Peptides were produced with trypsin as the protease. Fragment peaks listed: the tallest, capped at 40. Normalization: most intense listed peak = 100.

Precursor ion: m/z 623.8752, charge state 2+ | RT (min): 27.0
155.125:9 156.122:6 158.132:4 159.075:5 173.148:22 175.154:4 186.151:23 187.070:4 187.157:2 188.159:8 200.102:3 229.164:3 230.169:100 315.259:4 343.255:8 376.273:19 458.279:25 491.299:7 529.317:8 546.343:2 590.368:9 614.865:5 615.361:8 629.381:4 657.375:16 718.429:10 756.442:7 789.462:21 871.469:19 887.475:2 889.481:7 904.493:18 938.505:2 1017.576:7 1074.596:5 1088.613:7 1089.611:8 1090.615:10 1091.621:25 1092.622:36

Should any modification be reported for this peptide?
Reportable modification: yes; a TMT 6/10/11-plex tag on the N-terminus and a TMT 6/10/11-plex tag on K7.

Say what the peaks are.
376.273 y1+; 491.299 y2+; 590.368 y3+; 718.429 y4+; 789.462 y5+; 904.493 y6+; 343.255 b1+; 458.279 b2+; 529.317 b3+; 657.375 b4+; 756.442 b5+; 871.469 b6+; 315.259 a1+; 629.381 a4+; 614.865 prec-H2O++; 615.361 prec-NH3++; 230.169 cleaved tag

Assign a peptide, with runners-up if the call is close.
[TMT6plex]-LDAQVDK[TMT6plex] (confident)

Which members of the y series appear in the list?
y1, y2, y3, y4, y5 and y6.